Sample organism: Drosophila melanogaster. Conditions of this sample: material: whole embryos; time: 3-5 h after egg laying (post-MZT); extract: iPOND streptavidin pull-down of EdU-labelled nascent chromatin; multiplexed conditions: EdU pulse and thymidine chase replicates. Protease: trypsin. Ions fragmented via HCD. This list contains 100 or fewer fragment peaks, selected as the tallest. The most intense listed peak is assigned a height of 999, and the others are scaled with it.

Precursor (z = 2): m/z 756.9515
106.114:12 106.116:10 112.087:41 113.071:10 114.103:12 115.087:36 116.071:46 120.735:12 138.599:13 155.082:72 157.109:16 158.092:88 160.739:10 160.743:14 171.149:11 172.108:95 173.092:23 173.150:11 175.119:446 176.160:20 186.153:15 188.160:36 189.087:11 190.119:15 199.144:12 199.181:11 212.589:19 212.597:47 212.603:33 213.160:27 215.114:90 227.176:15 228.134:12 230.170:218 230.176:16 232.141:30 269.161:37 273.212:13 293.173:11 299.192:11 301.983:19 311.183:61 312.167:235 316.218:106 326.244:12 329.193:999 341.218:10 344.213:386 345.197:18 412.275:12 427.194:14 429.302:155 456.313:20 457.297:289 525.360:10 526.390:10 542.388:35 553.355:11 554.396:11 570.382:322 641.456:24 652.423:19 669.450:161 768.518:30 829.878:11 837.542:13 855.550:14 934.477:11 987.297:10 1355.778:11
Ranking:
* [+229.1629]-NILVVSTIDPGR [0.99]
Mods: a TMT 6/10/11-plex tag on the N-terminus; Chemical formula: C64[13C]4H118N17[15N]O20; Error: +0.7 ppm; Bond coverage: 9 of 11; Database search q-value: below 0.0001; Protein: Serine/threonine-protein phosphatase 4 regulatory subunit 2 (PPP4R2r, Q9W2U4); Position in protein: 133-144; Precursor neutral mass: 1511.888 Da
Marked peaks:
mz,ion
112.09,imm R-NH3
155.08,int. PG
157.11,y(1)-H2O
158.09,y(1)-NH3
171.15,int. VV-CO
175.12,y(1)
189.09,int. ST
199.14,int. VV
199.18,int. IL-CO
213.16,int. LV
215.11,y(2)-NH3
227.18,int. IL
230.17,whole tag
232.14,y(2)
311.18,y(3)-H2O
312.17,y(3)-NH3
316.22,a(1)
326.24,int. ILV
329.19,y(3)
344.21,b(1)
427.19,y(4)-NH3
429.30,a(2)
457.30,b(2)
542.39,a(3)
553.36,b(3)-NH3
570.38,b(3)
641.46,a(4)
652.42,b(4)-NH3
669.45,b(4)
768.52,b(5)
837.54,b(6)-H2O
855.55,b(6)